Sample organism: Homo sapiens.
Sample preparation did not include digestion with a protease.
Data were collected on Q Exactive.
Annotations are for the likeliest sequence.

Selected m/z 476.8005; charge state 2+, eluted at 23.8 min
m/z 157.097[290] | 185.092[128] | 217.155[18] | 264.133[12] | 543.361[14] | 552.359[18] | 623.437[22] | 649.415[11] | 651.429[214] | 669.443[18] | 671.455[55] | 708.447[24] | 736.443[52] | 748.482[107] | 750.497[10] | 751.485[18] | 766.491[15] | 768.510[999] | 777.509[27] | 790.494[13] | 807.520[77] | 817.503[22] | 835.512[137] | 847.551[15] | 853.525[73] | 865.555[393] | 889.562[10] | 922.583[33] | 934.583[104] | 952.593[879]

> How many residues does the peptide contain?
9 residues.

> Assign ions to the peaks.
  217.155 y(2)
  543.361 y(5)
  671.455 y(6)
  768.510 y(7)
  865.555 y(8)
  185.092 b(2)
  736.443 b(7)
  835.512 b(8)
  751.485 y(7)-17
  264.133 b(3)-18
  817.503 b(8)-18
  157.097 a(2)
  708.447 a(7)
  807.520 a(8)
  952.593 parent
  552.359 int. PKRGL
  649.415 int. PPKRGL
  651.429 int. PKRGLV

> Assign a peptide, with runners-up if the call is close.
SPPKRGLVV, high, 99%

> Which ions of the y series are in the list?
y2, y5, y6, y7 and y8.

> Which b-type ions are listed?
b2, b7 and b8.

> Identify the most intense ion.
Ion: y(7). m/z: 768.510. Corresponds to the last 7 residues (PKRGLVV), charge 1+.

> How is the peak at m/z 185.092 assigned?
Ion: b(2). m/z: 185.092. Corresponds to the first 2 residues (SP), charge 1+.